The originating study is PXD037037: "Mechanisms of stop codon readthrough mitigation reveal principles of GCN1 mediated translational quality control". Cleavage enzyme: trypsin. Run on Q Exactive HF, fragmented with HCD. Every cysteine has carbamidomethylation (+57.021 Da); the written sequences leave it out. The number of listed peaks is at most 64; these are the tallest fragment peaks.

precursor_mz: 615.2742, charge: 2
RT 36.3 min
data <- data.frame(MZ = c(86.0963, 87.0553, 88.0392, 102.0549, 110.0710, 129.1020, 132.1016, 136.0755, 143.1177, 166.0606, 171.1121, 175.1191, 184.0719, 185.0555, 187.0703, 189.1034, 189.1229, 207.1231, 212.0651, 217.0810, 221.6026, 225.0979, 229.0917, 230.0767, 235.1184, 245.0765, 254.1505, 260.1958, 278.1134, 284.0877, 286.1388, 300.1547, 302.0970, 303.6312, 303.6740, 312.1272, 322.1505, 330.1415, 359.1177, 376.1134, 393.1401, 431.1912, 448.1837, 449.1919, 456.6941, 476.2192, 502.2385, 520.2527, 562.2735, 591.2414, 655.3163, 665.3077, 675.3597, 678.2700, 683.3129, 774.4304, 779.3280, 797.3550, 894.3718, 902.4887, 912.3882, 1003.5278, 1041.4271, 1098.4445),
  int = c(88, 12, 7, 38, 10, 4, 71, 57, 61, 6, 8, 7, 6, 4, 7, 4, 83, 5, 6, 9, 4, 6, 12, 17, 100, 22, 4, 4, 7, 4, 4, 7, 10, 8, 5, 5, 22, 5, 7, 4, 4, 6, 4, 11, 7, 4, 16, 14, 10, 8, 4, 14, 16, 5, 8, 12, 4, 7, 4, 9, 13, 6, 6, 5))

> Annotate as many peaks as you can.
{"imm L/I": 86.0963, "imm N": 87.0553, "imm D": 88.0392, "imm E": 102.0549, "imm H": 110.0710, "y1": 132.1016, "imm Y": 136.0755, "y2-H2O": 171.1121, "internal EG": 187.0703, "y2": 189.1229, "a2": 207.1231, "internal DE-CO": 217.0810, "internal HS": 225.0979, "internal ND": 230.0767, "b2": 235.1184, "internal DE": 245.0765, "internal YN": 278.1134, "internal DEG-H2O": 284.0877, "internal SPT": 286.1388, "y3-H2O": 300.1547, "internal DEG": 302.0970, "b3": 322.1505, "internal NDE": 359.1177, "internal YND": 393.1401, "b8-NH3++": 448.1837, "b8++": 456.6941, "b5-H2O": 502.2385, "b5": 520.2527, "internal PTYND": 591.2414, "a6": 655.3163, "b6-H2O": 665.3077, "b6": 683.3129, "b7": 797.3550, "b8-H2O": 894.3718, "b8": 912.3882, "b9": 1041.4271, "b10": 1098.4445}

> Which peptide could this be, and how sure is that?
PHSPTYNDEGL
Match confidence: 99%